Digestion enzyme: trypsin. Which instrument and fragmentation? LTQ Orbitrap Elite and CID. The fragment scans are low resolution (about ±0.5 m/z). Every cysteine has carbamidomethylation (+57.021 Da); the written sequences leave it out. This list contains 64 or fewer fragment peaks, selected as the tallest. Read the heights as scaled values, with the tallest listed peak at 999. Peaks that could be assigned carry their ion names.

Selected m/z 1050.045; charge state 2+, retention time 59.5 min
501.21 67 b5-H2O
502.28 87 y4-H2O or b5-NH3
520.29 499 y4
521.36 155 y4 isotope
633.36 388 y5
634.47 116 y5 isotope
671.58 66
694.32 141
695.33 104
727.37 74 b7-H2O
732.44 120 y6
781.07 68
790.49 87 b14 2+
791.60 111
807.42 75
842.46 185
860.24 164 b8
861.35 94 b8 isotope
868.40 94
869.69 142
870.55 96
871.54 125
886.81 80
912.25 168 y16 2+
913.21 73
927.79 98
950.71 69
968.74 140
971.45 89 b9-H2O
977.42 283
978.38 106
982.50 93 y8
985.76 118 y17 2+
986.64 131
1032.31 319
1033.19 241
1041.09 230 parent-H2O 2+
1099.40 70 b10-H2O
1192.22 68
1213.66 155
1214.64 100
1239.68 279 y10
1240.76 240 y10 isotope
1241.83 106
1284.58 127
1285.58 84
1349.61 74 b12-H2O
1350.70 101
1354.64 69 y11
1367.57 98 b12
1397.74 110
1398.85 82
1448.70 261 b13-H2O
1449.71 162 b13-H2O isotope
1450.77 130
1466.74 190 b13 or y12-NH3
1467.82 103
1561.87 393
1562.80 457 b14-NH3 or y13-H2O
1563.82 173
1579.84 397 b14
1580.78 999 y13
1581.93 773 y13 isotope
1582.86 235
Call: EFGGKPEDEQLHVLPLYK (confidence 99%)
Formula: C97H147N23O29
Calculated mass: 2098.0735 Da
Share of listed intensity explained: 58%
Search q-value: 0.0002
Taxon: Homo sapiens
Measured neutral mass: 2098.075 Da
Order taken from the database: G3-K5, P6-E7, E9-Q10, L11-H12, P15-K18